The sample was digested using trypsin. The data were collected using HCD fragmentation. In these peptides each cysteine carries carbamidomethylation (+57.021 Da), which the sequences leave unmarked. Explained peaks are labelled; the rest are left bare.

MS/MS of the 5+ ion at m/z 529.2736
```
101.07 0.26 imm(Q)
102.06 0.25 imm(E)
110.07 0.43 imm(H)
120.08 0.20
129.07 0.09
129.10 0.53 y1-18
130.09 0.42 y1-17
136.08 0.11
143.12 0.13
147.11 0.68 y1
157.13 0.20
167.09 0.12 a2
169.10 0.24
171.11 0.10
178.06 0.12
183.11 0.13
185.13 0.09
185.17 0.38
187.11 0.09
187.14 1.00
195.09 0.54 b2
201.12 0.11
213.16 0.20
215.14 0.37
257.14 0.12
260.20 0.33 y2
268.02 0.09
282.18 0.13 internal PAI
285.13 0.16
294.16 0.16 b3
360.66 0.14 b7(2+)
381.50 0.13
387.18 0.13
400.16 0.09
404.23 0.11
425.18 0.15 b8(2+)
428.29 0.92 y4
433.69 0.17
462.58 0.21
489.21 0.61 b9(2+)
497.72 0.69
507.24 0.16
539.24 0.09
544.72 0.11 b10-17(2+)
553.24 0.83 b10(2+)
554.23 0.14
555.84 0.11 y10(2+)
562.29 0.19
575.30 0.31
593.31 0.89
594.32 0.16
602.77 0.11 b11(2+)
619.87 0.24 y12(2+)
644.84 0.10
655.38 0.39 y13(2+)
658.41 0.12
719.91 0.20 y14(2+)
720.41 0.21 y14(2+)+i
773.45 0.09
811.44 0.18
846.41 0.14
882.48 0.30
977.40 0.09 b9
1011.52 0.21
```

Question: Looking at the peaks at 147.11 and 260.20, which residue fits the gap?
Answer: The match is leucine or isoleucine (L/I): gap 113.09, residue mass 113.08.

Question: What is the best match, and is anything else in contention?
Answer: GHVSSHDEQQVEAGAVQLRADPAIK
Confidence: very strong, 99%

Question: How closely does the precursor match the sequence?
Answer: The error is +4.1 ppm, given a calculated m/z of 529.2714.

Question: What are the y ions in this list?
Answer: y1, y2, y4, y10, y12, y13 and y14.